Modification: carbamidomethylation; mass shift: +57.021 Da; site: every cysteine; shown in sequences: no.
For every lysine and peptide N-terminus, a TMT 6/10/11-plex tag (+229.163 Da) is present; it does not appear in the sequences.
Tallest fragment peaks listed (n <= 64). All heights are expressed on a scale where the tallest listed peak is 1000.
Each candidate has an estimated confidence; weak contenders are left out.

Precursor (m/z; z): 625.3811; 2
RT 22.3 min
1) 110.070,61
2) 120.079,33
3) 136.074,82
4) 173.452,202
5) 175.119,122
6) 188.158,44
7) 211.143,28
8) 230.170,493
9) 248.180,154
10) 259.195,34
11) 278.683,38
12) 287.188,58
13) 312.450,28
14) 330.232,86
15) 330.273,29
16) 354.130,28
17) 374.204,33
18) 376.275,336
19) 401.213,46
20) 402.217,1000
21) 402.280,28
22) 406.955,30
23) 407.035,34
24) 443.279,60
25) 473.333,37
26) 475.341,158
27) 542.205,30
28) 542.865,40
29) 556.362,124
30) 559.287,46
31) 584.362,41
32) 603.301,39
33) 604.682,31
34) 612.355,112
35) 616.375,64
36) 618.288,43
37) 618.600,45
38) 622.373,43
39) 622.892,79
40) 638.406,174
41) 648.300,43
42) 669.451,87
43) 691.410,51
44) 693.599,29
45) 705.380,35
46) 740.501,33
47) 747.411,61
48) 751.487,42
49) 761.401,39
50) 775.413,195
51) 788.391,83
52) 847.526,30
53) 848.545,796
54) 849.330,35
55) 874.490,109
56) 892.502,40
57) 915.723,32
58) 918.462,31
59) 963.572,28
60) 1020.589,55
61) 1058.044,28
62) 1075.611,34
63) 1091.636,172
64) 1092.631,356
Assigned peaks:
* 376.275 = y1 +K
* 475.341 = y2 +V
* 638.406 = y3 +Y
* 751.487 = y4 +L
* 848.545 = y5 +P
* 963.572 = y6 +D
* 287.188 = b1 +G
* 402.217 = b2 +D
* 612.355 = b4 +PL
* 775.413 = b5 +Y
* 874.490 = b6 +V
* 259.195 = a1
* 584.362 = a4
* 616.375 = precursor-H2O 2+
* 211.143 = int. PL
* 374.204 = int. PLY
* 136.074 = immonium Y
* 230.170 = intact tag
Top hit: GDPLYVK [0.99]
Elemental formula: C53[13C]8H98N10[15N]2O15 | Calculated mass: 1248.7484 Da | Error: -0.6 ppm | Explained intensity: 57% | Backbone bonds with an ion: 6 of 6 | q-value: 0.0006 | Order not fixed by the main ion series: none

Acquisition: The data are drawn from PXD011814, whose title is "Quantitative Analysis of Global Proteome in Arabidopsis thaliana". Species: Arabidopsis thaliana. Conditions of this sample: material: seedling. Proteins were cut into peptides with trypsin. The peptide ions were fragmented by HCD; the mass spectrometer was Q Exactive.